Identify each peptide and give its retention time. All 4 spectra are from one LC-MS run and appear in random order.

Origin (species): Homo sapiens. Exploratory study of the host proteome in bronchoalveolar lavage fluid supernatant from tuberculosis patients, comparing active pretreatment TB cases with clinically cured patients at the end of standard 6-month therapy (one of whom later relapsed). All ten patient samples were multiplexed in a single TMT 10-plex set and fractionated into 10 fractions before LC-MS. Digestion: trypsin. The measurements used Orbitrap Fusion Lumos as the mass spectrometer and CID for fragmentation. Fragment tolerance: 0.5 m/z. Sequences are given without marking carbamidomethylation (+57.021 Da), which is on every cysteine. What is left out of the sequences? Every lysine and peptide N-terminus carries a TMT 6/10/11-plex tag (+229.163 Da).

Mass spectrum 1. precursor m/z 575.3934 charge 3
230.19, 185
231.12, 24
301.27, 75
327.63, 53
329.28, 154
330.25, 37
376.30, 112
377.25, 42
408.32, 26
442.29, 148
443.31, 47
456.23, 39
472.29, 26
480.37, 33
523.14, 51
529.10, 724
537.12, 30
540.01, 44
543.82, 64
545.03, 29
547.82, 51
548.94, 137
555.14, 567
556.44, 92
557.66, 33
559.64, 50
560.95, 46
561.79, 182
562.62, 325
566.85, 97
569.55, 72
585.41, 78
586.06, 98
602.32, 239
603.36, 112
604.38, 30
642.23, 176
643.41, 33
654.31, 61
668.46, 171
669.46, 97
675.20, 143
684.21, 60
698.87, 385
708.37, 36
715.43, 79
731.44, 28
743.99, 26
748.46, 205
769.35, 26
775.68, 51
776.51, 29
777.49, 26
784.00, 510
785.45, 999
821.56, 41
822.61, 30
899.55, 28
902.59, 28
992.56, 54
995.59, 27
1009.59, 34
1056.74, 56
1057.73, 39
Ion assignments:
- 301.27: a1
- 329.28: b1
- 376.30: y1
- 442.29: b2
- 443.31: b2 isotope
- 480.37: y4^2
- 529.10: y5^2
- 561.79: b6^2
- 602.32: y3
- 603.36: y3 isotope
- 642.23: y7^2
- 668.46: b4
- 669.46: b4 isotope
- 675.20: b8^2
- 698.87: y8^2
- 1056.74: y5
- 1057.73: y5 isotope
Putative IDs:
  VLILPKPEK, probability 0.99
Recorded at 71.0 min

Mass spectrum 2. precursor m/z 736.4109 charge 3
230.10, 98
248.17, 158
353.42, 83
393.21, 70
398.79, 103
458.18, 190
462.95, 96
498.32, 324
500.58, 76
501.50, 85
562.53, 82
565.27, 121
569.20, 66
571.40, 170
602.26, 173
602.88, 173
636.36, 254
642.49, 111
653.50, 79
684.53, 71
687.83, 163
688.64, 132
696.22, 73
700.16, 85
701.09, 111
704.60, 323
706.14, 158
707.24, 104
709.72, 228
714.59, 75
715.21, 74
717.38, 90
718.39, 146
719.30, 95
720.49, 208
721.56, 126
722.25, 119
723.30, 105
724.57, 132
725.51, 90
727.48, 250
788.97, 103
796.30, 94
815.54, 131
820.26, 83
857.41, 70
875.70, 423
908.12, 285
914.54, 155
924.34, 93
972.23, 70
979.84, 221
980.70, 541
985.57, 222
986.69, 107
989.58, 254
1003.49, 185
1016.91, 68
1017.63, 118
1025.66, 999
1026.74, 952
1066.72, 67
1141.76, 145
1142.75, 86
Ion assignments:
- 393.21: b1
- 458.18: y3
- 498.32: b7^2
- 565.27: b3
- 571.40: y8^2
- 602.88: b10-H2O^2
- 636.36: b4
- 642.49: y10^2
- 687.83: b12-H2O^2
- 796.30: b5
- 815.54: y4
- 857.41: y14^2
- 875.70: b13^2
- 908.12: y15^2
- 914.54: y5
- 924.34: b6 or b14^2
- 985.57: y6
- 986.69: y6 isotope
- 1016.91: b15^2
- 1066.72: y7-H2O
- 1141.76: y8
- 1142.75: y8 isotope
Putative IDs:
  YTAACQAAGVAVKPWR, probability 0.99
Recorded at 65.9 min

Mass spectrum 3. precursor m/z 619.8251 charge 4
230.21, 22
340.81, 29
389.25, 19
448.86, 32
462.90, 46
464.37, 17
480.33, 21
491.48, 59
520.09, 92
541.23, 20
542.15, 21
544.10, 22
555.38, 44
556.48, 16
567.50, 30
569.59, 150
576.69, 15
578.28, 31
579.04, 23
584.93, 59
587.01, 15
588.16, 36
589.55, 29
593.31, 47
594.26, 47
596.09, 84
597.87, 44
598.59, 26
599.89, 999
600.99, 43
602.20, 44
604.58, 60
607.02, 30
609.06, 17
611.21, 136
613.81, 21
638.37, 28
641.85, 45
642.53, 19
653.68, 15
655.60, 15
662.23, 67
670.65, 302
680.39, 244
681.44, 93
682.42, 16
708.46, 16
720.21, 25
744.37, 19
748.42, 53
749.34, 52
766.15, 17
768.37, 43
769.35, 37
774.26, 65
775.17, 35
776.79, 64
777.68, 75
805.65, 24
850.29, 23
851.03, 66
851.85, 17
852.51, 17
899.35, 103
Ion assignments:
- 480.33: b2
- 520.09: b8^2
- 569.59: b9^2
- 597.87: b10^2
- 599.89: y16^3
- 641.85: y10^2
- 670.65: y11^2
- 680.39: b4
- 681.44: b4 isotope
- 748.42: y13^2
- 899.35: y16^2
Putative IDs:
  LHSLPFGGVGNSGM(+15.99)GSYHGK, probability 0.90
  LHSLPFGGVGNSGMGSYH(+15.99)GK, probability 0.05
Recorded at 57.9 min

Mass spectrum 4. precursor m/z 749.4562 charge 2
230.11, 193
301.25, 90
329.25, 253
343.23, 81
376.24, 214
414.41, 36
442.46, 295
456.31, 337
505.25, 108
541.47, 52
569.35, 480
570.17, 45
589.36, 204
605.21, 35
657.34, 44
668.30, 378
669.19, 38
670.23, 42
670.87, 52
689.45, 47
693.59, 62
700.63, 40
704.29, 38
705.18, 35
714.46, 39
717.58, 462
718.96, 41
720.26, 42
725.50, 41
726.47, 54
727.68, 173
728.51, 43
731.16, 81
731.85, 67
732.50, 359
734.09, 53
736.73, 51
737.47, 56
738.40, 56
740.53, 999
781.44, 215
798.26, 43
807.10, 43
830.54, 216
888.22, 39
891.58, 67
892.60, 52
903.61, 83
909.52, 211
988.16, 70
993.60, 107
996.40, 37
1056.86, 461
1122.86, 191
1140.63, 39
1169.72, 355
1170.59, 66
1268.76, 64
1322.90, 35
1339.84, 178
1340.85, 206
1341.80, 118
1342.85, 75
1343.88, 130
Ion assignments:
- 301.25: a1
- 329.25: b1
- 376.24: y1
- 414.41: a2
- 442.46: b2
- 505.25: y2
- 589.36: b3
- 668.30: y3
- 669.19: y3 isotope
- 689.45: a4
- 717.58: b4
- 740.53: parent-H2O^2
- 781.44: y4
- 830.54: b5
- 891.58: y5-H2O
- 909.52: y5
- 993.60: b6
- 1169.72: y7
- 1170.59: y7 isotope
Putative IDs:
  VIFQLYEK, probability 0.99
Recorded at 87.4 min